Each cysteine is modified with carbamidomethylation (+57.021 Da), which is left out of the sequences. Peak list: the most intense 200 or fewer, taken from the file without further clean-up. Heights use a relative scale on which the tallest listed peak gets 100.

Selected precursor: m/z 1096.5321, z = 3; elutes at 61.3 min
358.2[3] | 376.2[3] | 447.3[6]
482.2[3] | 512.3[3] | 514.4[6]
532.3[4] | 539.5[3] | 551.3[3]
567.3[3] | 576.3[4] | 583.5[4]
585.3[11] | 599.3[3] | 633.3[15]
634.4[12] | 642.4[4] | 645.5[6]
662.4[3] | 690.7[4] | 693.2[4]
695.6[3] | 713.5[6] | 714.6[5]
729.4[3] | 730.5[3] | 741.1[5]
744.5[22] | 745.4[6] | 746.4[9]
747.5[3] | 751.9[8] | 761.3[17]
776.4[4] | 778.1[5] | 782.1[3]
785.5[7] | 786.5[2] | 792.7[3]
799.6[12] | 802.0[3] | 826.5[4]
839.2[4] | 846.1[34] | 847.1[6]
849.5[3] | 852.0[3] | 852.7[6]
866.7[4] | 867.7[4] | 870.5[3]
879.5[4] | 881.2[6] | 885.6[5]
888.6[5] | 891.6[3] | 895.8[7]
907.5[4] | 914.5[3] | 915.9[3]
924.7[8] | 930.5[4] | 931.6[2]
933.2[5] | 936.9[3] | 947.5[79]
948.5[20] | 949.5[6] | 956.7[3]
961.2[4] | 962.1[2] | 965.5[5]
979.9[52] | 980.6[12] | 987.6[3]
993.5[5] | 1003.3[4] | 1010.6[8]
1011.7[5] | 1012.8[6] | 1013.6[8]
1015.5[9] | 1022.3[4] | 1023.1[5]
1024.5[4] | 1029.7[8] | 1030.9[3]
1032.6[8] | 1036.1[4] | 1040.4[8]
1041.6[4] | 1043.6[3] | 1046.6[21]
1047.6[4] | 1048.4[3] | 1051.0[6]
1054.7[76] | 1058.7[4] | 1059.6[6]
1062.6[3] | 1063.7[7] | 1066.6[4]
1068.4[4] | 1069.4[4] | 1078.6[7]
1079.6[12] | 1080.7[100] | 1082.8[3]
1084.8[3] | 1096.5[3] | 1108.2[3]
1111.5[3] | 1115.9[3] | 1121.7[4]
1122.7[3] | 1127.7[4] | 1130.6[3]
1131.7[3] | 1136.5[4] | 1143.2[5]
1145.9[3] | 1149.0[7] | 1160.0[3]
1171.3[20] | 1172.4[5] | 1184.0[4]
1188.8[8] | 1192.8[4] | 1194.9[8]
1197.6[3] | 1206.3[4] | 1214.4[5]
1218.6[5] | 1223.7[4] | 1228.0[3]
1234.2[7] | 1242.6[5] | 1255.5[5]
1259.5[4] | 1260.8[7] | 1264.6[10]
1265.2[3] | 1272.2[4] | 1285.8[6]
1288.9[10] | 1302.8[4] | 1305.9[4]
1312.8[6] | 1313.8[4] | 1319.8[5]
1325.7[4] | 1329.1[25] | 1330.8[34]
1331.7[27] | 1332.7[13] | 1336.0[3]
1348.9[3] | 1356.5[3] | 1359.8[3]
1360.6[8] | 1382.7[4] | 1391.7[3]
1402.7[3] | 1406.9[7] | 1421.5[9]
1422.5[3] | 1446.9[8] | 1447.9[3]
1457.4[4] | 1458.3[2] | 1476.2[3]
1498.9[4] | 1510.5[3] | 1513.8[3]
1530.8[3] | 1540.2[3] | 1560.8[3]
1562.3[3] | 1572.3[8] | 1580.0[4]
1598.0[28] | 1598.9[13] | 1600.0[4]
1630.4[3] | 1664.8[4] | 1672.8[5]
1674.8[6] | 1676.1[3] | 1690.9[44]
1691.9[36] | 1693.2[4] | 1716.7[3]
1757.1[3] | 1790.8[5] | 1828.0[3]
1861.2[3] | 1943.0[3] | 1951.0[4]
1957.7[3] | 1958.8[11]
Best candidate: FDGGQLKPESEAAPAVPFSAELVWQGEANDK, high
Calculated monoisotopic mass: 3286.5782 Da
Share of listed intensity explained: 38%
Cleavages seen: 16 of 30
Measured neutral mass: 3286.574 Da
Residues the ladder does not order: F1-K7, P8-S10, E11-A12, P14-A15, P17-F18, E21-L22, N29-K31
Fragment matches: y3+ at 376.2; y4+ at 447.3; y5+ at 576.3; y6+ at 633.3; y7+ at 761.3; y8+ at 947.5; y9+ at 1046.6; y11+ at 1288.9; y12+ at 1359.8; y13+ at 1446.9; y15+ at 1690.9; y15++ at 846.1; y18++ at 979.9; y19++ at 1015.5; b7+ at 746.4; b10+ at 1059.6; b13+ at 1330.8; b15+ at 1498.9; b16+ at 1598.0; b16++ at 799.6; b23++ at 1171.3; b24++ at 1264.6; b27++ at 1421.5; y7-NH3+ at 744.5; y9-NH3+ at 1029.7; y7-NH3+ 13C at 745.4; b7+ 13C at 747.5; y8+ 13C at 948.5; y9+ 13C at 1047.6; b13+ 13C at 1331.7; y13+ 13C at 1447.9; b16+ 13C at 1598.9; y15+ 13C at 1691.9

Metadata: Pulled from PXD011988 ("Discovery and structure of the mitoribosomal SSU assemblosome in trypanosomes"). The origin of the sample is Trypanosoma brucei brucei TREU927. Sample details: strain: TREU927; material: affinity-purified mitoribosomal small subunit assembly intermediate. Proteins were cut into peptides with trypsin. The instrument used was LTQ Orbitrap Elite. Expect fragment mass errors of up to 0.5 m/z.